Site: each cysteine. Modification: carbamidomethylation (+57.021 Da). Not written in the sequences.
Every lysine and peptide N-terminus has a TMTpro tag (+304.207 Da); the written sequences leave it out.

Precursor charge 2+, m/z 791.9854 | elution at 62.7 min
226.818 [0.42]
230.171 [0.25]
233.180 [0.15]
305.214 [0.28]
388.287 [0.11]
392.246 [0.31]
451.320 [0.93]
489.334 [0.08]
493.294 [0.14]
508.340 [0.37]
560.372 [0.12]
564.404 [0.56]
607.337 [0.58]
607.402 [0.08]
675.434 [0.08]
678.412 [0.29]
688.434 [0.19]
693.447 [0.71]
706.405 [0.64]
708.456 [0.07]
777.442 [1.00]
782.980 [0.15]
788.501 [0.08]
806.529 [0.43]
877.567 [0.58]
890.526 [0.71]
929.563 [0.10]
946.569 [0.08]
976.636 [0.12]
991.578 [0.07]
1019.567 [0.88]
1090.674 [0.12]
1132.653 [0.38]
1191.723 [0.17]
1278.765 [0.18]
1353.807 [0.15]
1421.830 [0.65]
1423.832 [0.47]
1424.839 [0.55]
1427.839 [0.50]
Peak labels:
305.214,whole tag
392.246,b1
451.320,y1
493.294,b2
564.404,y2
607.337,b3
675.434,y3-H2O
678.412,a4
693.447,y3
706.405,b4
777.442,b5
782.980,precursor-H2O++
806.529,y4
877.567,y5
890.526,b6
976.636,y6
991.578,a7
1019.567,b7
1090.674,y7
1132.653,b8
1191.723,y8
Suggested sequence: STNVAIEIK
Match probability: 0.99
Mods: only the fixed ones
Mass error: -1.6 ppm
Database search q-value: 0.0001
Taxon: Bdellovibrio bacteriovorus
Neutral mass: 1581.956 Da
Order not shown by the fragments: none

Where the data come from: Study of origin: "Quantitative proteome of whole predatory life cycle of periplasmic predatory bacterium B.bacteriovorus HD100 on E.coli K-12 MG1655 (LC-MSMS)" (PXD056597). Sample organism: Bdellovibrio bacteriovorus HD100. Digestion: trypsin. Recorded on Orbitrap Fusion Lumos.